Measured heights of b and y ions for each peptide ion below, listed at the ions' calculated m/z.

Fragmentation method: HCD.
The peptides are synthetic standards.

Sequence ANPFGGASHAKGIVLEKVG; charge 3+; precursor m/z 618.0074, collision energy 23
175.1077 3 y2
186.0873 35 b2
283.1401 4 b3
303.2027 4 y3
430.2085 8 b4
432.2453 2 y4
487.2299 2 b5
545.3293 3 y5
575.8508 1 y11^2
604.8122 3 b13^2
619.3668 2 y12^2
644.3978 4 y6
654.8853 2 y13^2
683.3961 11 y14^2
710.8884 2 b15^2
711.9068 41 y15^2
785.4410 17 y16^2
814.5033 2 y8
833.9674 100 y17^2
839.4572 2 b17^2

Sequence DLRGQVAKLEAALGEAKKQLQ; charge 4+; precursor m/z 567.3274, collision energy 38
147.0764 45 y1
229.1183 11 b2
239.1535 3 y6^3
260.1605 12 y2
285.6534 4 b5^2
335.1876 3 b6^2
358.2267 19 y6^2
388.2191 3 y3
434.7536 4 b8^2
451.2587 10 y8^2
491.2956 32 b9^2
507.8008 11 y9^2
509.6349 7 y14^3
516.3140 19 y4
543.3193 10 y10^2
555.8170 22 b10^2
570.2994 56 b5
578.8379 12 y11^2
584.3318 9 b17^3
591.3355 29 b11^2
626.8541 44 b12^2
643.3591 20 y12^2
644.4090 15 y5
669.3679 65 b6
669.7164 9 b19^3
683.3961 10 b13^2
699.9012 11 y13^2
711.9068 4 b14^2
715.4461 13 y6
740.4050 100 b7
763.9487 4 y14^2
811.9467 4 b16^2
844.4887 5 y7
868.4999 32 b8
901.5101 19 y8
981.5840 4 b9
1014.5942 6 y9

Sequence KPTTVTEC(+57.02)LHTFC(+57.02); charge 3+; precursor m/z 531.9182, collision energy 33
179.0485 100 y1
226.1550 7 b2
314.6869 2 b6^2
326.1169 2 y2
327.2027 3 b3
427.1646 1 y3
428.2504 28 b4
527.3188 15 b5
564.2235 7 y4
584.2950 5 b10^2
628.3665 6 b6
634.8188 6 b11^2
677.3076 5 y5
708.3530 2 b12^2
757.4091 3 b7
837.3382 6 y6
917.4397 2 b8
1030.5238 3 b9

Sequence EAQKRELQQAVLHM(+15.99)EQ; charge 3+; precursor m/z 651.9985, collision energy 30
147.0764 100 y1
201.0870 15 b2
276.1190 29 y2
307.1745 4 b5^2
329.1456 12 b3
371.6957 8 b6^2
386.6866 4 y6^2
423.1544 76 y3
428.2378 11 b7^2
486.2344 3 y8^2
492.2671 29 b8^2
550.2637 5 y9^2
556.2964 34 b9^2
560.2133 51 y4
591.8149 47 b10^2
641.3491 56 b11^2
673.2974 50 y5
697.8912 52 b12^2
742.3842 6 b6
749.3776 22 y12^2
766.4206 85 b13^2
772.3658 37 y6
813.4250 24 y13^2
839.9383 30 b14^2
843.4029 46 y7
855.4683 14 b7
877.4543 16 y14^2
904.4596 27 b15^2
971.4615 16 y8
983.5269 15 b8
1111.5854 3 b9
1182.6226 3 b10
1281.6909 4 b11
1394.7750 11 b12